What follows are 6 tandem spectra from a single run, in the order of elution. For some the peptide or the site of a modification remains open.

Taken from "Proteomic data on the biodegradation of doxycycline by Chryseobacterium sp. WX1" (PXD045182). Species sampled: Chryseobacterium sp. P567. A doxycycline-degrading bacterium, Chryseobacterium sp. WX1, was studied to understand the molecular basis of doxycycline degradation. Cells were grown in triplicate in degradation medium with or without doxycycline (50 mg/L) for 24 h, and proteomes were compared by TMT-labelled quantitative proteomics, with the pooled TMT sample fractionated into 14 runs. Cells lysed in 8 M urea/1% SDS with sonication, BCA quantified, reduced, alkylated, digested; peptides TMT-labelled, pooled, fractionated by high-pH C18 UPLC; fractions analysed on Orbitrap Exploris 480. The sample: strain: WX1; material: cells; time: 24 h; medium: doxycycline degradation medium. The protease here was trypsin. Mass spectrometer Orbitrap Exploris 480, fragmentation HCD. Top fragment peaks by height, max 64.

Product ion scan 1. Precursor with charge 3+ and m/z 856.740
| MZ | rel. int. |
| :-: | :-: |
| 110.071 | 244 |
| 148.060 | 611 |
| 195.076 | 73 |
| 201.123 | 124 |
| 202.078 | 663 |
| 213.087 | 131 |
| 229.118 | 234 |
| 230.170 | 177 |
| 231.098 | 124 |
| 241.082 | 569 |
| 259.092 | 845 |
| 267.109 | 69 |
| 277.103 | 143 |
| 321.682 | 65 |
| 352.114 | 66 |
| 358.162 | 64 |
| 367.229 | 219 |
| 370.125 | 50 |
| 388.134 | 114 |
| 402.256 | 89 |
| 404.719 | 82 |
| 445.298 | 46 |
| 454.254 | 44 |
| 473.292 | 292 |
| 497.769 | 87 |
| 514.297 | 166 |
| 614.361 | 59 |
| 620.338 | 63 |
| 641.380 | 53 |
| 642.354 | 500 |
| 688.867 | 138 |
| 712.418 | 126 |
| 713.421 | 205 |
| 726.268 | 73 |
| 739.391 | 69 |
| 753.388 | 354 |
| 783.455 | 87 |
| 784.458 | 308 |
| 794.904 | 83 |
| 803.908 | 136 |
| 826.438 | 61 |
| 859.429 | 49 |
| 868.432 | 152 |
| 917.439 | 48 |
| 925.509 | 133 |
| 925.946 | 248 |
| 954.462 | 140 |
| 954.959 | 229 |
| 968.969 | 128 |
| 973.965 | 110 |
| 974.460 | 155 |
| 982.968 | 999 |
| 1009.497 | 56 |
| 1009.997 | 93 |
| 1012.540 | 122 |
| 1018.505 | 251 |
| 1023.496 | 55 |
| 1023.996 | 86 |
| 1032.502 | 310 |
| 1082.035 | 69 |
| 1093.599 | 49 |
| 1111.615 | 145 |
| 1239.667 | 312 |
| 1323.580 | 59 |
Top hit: [TMT6plex]-HFQPSVSVQHETEDGGVVEEE 99%
Mods: a TMT 6/10/11-plex tag on the N-terminus; Formula: C107[13C]4H167N28[15N]O41; Explained intensity: 71%; Cleavages seen: 19 of 20; Protein: Type VI secretion system contractile sheath small subunit (EU348_16565, A0A411DQP1); Precursor neutral mass: 2567.198 Da
Matched peaks: 148.06 = y1, 277.10 = y2, 367.23 = b1, 514.30 = b2, 642.35 = b3, 321.68 = b3++, 826.44 = b5, 925.51 = b6, 1012.54 = b7, 1111.62 = b8, 1239.67 = b9, 620.34 = b9++, 688.87 = b10++, 753.39 = b11++, 803.91 = b12++, 868.43 = b13++, 925.95 = b14++, 954.46 = b15++, 982.97 = b16++, 1032.50 = b17++, 1082.04 = b18++, 259.09 = y2-H2O, 388.13 = y3-H2O, 404.72 = b5-H2O++, 454.25 = b6-H2O++, 497.77 = b7-H2O++, 1093.60 = b8-H2O, 794.90 = b12-H2O++, 859.43 = b13-H2O++, 917.44 = b14-NH3++, 973.97 = b16-H2O++, 974.46 = b16-NH3++, 1023.50 = b17-H2O++, 1024.00 = b17-NH3++, 614.36 = a3, 201.12 = VE-CO internal, 213.09 = ET-H2O internal, 229.12 = VE internal, 231.10 = ET internal, 267.11 = HE internal, 358.16 = VEE internal, 110.07 = imm(H), 230.17 = whole tag, 954.96 = b15++ 13C

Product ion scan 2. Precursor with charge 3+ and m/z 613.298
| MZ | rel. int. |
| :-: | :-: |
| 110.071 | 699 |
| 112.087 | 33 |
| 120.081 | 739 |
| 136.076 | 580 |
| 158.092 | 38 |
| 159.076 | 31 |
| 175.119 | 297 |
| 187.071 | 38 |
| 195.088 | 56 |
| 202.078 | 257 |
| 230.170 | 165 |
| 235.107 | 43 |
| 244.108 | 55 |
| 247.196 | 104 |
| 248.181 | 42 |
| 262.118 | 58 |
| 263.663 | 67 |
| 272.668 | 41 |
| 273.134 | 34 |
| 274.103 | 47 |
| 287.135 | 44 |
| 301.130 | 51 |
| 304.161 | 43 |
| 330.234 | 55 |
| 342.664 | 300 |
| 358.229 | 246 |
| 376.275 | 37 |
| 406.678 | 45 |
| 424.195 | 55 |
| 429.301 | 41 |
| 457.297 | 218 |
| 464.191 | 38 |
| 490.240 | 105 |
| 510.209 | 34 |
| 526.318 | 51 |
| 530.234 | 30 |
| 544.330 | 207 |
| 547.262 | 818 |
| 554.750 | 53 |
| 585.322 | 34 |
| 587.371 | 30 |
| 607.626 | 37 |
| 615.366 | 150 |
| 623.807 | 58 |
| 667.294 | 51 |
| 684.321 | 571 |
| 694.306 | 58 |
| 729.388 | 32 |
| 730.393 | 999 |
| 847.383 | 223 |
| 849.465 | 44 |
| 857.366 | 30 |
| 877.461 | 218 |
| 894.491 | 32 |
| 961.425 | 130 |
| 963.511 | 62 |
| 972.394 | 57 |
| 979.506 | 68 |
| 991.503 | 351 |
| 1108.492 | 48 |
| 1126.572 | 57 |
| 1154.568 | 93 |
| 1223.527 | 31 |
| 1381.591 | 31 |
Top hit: [TMT6plex]-QVSADFNYHGWER 99%
Mods: a TMT 6/10/11-plex tag on the N-terminus; Formula: C80[13C]4H117N22[15N]O24; Explained intensity: 89%; Cleavages seen: 12 of 12; Protein: Aromatic hydrocarbon degradation protein (EU348_18180, A0A411DRN1); Precursor neutral mass: 1836.872 Da
Matched peaks: 175.12 = y1, 304.16 = y2, 490.24 = y3, 547.26 = y4, 684.32 = y5, 342.66 = y5++, 847.38 = y6, 424.20 = y6++, 961.43 = y7, 1108.49 = y8, 554.75 = y8++, 1223.53 = y9, 1381.59 = y11, 358.23 = b1, 457.30 = b2, 544.33 = b3, 615.37 = b4, 730.39 = b5, 877.46 = b6, 991.50 = b7, 1154.57 = b8, 158.09 = y1-NH3, 287.14 = y2-NH3, 530.23 = y4-NH3, 667.29 = y5-NH3, 526.32 = b3-H2O, 330.23 = a1, 429.30 = a2, 587.37 = a4, 849.47 = a6, 963.51 = a7, 1126.57 = a8, 607.63 = p-NH3+++, 159.08 = SA internal, 187.07 = AD internal, 195.09 = HG internal, 244.11 = GW internal, 262.12 = FN internal, 273.13 = YH-CO internal, 274.10 = SAD internal, 301.13 = YH internal, 510.21 = HGWE internal, 110.07 = imm(H), 112.09 = imm(R-NH3), 120.08 = imm(F), 136.08 = imm(Y), 230.17 = whole tag

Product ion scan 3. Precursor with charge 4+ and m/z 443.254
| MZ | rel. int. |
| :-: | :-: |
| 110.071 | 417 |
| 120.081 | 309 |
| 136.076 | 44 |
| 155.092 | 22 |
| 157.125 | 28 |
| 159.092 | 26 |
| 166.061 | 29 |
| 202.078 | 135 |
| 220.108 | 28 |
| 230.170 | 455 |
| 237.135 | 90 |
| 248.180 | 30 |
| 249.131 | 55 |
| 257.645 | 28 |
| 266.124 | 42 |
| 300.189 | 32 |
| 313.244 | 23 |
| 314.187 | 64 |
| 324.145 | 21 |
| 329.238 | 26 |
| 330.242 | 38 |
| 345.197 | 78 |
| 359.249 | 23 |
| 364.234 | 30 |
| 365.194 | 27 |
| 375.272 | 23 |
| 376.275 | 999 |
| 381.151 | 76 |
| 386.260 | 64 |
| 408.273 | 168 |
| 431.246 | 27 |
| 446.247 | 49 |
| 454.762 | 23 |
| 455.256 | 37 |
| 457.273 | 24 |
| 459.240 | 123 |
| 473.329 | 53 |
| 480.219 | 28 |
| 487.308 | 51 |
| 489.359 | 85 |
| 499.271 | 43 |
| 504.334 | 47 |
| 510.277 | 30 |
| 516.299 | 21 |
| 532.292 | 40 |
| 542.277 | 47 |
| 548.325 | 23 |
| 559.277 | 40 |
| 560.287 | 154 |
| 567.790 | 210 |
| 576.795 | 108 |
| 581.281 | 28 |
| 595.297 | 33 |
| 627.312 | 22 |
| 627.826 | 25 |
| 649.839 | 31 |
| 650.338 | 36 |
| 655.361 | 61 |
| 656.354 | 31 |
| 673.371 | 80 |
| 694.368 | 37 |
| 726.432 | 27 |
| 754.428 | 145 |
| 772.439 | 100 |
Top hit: no reliable match
Precursor neutral mass: 1768.987 Da

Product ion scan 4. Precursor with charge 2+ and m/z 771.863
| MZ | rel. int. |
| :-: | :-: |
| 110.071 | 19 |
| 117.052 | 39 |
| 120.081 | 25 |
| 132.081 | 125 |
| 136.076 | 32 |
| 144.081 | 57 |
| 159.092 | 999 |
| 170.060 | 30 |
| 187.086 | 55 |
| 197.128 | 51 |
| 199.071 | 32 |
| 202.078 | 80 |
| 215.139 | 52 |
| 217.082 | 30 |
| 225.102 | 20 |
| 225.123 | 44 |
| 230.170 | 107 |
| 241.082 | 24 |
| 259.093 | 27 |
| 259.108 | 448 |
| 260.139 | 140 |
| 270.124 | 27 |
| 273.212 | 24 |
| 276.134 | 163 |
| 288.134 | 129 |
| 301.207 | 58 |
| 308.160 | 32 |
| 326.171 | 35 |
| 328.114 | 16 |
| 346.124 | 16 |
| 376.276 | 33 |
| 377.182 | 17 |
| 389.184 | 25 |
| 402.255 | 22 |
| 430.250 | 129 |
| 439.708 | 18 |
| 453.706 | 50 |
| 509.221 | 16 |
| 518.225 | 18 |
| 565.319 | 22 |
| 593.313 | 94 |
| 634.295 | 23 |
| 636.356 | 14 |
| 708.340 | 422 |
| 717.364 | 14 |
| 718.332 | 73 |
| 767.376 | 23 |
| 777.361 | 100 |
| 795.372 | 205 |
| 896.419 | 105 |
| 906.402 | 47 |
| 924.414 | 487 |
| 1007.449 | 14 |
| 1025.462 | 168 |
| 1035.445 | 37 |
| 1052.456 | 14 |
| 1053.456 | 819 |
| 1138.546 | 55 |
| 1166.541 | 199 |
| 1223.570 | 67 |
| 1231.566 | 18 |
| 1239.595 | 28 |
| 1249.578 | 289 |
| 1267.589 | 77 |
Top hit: [TMT6plex]-AEYDSEELTWA 99%
Mods: a TMT 6/10/11-plex tag on the N-terminus; Formula: C66[13C]4H100N13[15N]O25; Explained intensity: 79%; Cleavages seen: 9 of 10; Precursor neutral mass: 1541.711 Da
Matched peaks: 276.13 = y2, 377.18 = y3, 301.21 = b1, 430.25 = b2, 593.31 = b3, 708.34 = b4, 795.37 = b5, 924.41 = b6, 1053.46 = b7, 1166.54 = b8, 1267.59 = b9, 777.36 = b5-H2O, 906.40 = b6-H2O, 1035.45 = b7-H2O, 1249.58 = b9-H2O, 273.21 = a1, 402.26 = a2, 565.32 = a3, 767.38 = a5, 896.42 = a6, 1025.46 = a7, 1138.55 = a8, 1239.60 = a9, 197.13 = LT-H2O internal, 199.07 = SE-H2O internal, 215.14 = LT internal, 217.08 = SE internal, 241.08 = EE-H2O internal, 259.09 = EE internal, 260.14 = TW-CO internal, 270.12 = TW-H2O internal, 288.13 = TW internal, 328.11 = SEE-H2O internal, 346.12 = SEE internal, 136.08 = imm(Y), 159.09 = imm(W), 230.17 = whole tag

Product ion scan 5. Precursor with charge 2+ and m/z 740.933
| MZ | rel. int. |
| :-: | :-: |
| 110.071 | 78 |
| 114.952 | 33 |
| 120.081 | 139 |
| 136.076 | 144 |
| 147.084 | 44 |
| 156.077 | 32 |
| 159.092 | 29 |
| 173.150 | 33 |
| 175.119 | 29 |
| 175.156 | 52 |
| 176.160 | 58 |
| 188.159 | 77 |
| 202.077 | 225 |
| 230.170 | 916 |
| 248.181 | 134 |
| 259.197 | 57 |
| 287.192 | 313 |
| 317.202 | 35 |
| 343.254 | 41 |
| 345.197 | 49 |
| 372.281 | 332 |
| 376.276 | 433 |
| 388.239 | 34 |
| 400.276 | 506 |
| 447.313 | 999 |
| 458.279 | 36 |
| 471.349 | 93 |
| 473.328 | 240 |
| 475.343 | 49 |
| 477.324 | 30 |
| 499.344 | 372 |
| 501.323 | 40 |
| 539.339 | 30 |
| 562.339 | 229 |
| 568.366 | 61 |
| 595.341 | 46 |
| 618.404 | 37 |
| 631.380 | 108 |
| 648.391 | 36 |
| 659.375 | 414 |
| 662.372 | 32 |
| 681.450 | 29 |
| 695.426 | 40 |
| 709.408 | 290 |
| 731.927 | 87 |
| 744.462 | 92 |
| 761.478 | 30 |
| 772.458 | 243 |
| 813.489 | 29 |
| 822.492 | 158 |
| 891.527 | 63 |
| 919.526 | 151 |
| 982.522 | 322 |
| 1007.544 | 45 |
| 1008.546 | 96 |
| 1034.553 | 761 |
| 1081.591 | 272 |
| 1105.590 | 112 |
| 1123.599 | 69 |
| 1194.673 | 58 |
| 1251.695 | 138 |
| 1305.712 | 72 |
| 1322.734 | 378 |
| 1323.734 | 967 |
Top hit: [TMT6plex]-GIVC[Carbamidomethyl]LFDAK[TMT6plex] 99%
Mods: a TMT 6/10/11-plex tag on the N-terminus, carbamidomethylation on C4 and a TMT 6/10/11-plex tag on K9; Formula: C62[13C]8H115N13[15N]2O17S; Explained intensity: 67%; Cleavages seen: 8 of 8; Precursor neutral mass: 1479.851 Da
Matched peaks: 376.28 = y1, 447.31 = y2, 562.34 = y3, 709.41 = y4, 822.49 = y5, 982.52 = y6, 1081.59 = y7, 1194.67 = y8, 287.19 = b1, 400.28 = b2, 499.34 = b3, 659.38 = b4, 772.46 = b5, 919.53 = b6, 1034.55 = b7, 1105.59 = b8, 259.20 = a1, 372.28 = a2, 471.35 = a3, 631.38 = a4, 744.46 = a5, 891.53 = a6, 731.93 = p-H2O++, 120.08 = imm(F), 230.17 = whole tag

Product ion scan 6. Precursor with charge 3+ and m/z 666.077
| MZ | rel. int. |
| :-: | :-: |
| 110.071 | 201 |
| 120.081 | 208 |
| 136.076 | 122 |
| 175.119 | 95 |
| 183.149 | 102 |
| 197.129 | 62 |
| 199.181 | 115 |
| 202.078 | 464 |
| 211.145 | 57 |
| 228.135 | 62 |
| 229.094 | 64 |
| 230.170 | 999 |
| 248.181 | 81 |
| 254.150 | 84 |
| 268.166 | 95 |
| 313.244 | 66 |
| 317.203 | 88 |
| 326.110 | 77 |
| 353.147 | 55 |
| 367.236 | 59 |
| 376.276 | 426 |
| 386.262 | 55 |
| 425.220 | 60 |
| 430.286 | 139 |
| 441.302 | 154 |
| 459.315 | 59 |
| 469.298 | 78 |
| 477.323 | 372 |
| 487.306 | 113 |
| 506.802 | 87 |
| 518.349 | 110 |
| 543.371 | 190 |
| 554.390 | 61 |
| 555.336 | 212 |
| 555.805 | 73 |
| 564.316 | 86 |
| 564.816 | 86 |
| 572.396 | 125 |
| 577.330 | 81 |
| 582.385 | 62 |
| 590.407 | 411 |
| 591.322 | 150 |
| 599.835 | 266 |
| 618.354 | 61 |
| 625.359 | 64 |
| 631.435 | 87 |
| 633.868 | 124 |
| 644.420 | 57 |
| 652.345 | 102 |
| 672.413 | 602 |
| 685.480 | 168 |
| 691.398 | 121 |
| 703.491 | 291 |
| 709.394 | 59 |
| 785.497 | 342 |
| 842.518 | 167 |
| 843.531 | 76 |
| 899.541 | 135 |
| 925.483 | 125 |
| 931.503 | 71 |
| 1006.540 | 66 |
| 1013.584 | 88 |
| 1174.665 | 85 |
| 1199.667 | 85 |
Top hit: no peptide assigned
Precursor neutral mass: 1995.209 Da